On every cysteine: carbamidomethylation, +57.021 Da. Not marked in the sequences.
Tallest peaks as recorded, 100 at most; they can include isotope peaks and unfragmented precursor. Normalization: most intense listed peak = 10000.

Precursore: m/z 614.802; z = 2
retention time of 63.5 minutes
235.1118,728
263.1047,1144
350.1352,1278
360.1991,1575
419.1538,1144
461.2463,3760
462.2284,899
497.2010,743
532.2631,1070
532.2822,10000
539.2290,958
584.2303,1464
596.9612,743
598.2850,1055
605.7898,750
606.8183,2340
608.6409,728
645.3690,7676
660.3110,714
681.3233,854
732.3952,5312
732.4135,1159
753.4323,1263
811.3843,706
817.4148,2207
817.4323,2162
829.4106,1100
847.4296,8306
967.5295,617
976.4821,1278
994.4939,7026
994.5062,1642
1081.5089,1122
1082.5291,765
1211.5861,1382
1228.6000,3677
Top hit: FSFDSLATGQR 99%
Molecular formula: C54H81N15O18
Theoretical neutral mass: 1227.5884 Da
Matched intensity: 73%
Stretches of unproven order: G9-R11
Fragment matches:
- y3, 360.1991
- y4, 461.2463
- y5, 532.2822
- y6, 645.3690
- y7, 732.3952
- y8, 847.4296
- y9, 994.4939
- y10, 1081.5089
- b2, 235.1118
- b4, 497.2010
- b5, 584.2303
- y8-H2O, 829.4106
- y9-H2O, 976.4821
- y10-H2O++, 532.2631
- p-H2O++, 605.7898
- p, 1228.6000
- internal FD, 263.1047
- internal SFD, 350.1352

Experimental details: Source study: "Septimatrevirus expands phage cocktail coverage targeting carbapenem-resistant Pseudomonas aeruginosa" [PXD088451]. Digest: trypsin. Spectrometer: timsTOF HT.